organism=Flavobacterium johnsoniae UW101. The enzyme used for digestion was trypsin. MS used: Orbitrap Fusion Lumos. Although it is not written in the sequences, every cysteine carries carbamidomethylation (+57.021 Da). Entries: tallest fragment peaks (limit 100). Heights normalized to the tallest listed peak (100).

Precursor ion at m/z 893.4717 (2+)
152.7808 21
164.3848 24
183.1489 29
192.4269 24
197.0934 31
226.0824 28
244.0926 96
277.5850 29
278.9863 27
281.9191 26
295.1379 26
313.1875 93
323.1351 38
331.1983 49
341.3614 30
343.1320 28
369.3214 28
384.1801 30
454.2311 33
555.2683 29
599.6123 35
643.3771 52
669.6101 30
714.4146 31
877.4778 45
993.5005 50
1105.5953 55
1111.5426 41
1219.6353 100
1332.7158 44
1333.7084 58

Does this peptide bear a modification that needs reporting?
No, none.

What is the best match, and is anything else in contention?
1) ENPIINIDYAPSKPSK, confident

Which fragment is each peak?
b_2-H2O 226.0824 | b_2 244.0926 | y_3-H2O 313.1875 | b_3-H2O 323.1351 | y_3 331.1983 | b_4 454.2311 | y_6 643.3771 | y_7 714.4146 | y_8 877.4778 | y_10 1105.5953 | y_11 1219.6353 | y_12 1332.7158 | y_12+i 1333.7084

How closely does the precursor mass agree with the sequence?
Since the calculated m/z is 893.4727, the error works out to -1.1 ppm.

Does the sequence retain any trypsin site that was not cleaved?
No.